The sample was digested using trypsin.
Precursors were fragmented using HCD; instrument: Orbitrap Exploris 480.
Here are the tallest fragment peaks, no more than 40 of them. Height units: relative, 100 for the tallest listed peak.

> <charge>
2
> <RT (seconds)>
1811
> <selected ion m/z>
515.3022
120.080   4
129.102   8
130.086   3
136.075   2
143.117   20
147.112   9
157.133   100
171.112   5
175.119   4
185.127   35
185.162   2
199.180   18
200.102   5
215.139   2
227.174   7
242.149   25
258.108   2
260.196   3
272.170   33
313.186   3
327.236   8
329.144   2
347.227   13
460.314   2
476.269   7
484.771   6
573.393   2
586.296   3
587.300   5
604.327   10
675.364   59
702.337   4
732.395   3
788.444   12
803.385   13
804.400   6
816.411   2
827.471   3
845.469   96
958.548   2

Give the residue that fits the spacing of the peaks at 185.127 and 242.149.
Gap of 57.022 observed, consistent with residue mass 57.021 for glycine (G).

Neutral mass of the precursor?
The m/z less the proton mass (1.00728), all multiplied by 2, is 1028.590 Da.

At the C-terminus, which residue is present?
K, that is, lysine.

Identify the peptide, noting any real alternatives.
{"ALGIAQESLK": "high"}

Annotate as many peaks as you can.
{"y1-H2O": 129.102, "y1-NH3": 130.086, "internal-LG-CO": 143.117, "y1": 147.112, "a2": 157.133, "internal-LG": 171.112, "b2": 185.127, "internal-AQ": 200.102, "b3": 242.149, "internal-QE": 258.108, "y2": 260.196, "internal-IAQ": 313.186, "internal-AQE": 329.144, "y3": 347.227, "y4": 476.269, "y5-NH3": 587.300, "y5": 604.327, "y6": 675.364, "y7": 788.444, "y8": 845.469, "y9": 958.548}

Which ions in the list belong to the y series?
y1, y2, y3, y4, y5, y6, y7, y8 and y9.